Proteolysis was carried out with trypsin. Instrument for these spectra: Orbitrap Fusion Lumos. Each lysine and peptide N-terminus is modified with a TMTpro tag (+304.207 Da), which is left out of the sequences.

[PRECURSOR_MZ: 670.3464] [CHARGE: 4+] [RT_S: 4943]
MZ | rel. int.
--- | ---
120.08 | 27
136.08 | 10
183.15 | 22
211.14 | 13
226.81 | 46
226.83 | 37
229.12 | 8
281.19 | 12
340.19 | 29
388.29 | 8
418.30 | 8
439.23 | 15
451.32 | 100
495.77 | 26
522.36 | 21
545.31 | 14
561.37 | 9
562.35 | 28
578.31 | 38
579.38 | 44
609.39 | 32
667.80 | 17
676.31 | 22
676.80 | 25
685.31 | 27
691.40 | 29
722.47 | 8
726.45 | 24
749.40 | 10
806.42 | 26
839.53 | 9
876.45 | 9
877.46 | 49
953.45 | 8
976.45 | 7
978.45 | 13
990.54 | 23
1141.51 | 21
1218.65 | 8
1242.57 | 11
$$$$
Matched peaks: 120.08 immonium F, 340.19 int PIE, 451.32 y1, 561.37 y2-H2O, 562.35 y2-NH3, 578.31 b3, 579.38 y2, 691.40 b4, 726.45 y3, 806.42 b5, 839.53 y4, 953.45 b6
Peptide: SGEIDM[+15.9949]TNNSMPIELFQK - strong
PTMs: oxidation on M6
Intensity explained: 41%
Neutral mass: 2677.356 Da
Order taken from the database: S1-E3, T7-E14